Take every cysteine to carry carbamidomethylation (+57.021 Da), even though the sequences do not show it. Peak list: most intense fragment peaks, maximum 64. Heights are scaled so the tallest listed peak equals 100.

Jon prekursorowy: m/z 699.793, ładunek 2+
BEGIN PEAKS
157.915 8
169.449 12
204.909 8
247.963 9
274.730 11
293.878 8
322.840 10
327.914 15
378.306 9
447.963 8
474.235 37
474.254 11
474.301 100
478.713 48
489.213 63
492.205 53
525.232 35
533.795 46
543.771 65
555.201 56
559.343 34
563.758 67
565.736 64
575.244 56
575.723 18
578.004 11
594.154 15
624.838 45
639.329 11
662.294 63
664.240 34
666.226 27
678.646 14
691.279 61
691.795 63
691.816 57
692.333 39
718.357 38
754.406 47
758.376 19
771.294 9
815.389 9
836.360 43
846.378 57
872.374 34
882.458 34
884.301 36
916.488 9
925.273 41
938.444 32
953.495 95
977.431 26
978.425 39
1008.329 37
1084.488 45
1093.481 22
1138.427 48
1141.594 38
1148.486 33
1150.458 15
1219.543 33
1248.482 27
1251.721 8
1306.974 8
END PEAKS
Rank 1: YSGNMEY(+79.97)VISR
Probability correct: 90%
Competing matches: none in contention
Bonds covered: 4 of 10; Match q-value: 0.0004; Protein match: Serine/threonine-protein kinase LATS1 (LATS1, O95835); Precursor neutral mass: 1397.571 Da; Order not shown by the fragments: Y1-S2, G3-N4, E6-Y7, V8-R11
Fragment assignments: [(474.301, "y4"), (846.378, "y6 +EY(+79.97)"), (977.431, "y7 +M"), (489.213, "y7++"), (1148.486, "y9 +GN"), (925.273, "b7"), (565.736, "y9-H2O++"), (664.240, "b6-H2O"), (691.279, "prec-NH3++")]

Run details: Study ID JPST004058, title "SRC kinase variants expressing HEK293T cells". The origin of the sample is Homo sapiens. Experimental condition: strain: HEK293T; material: cell lysate; extract: TiO2 phosphopeptide enrichment. Proteins were subjected to digestion with trypsin.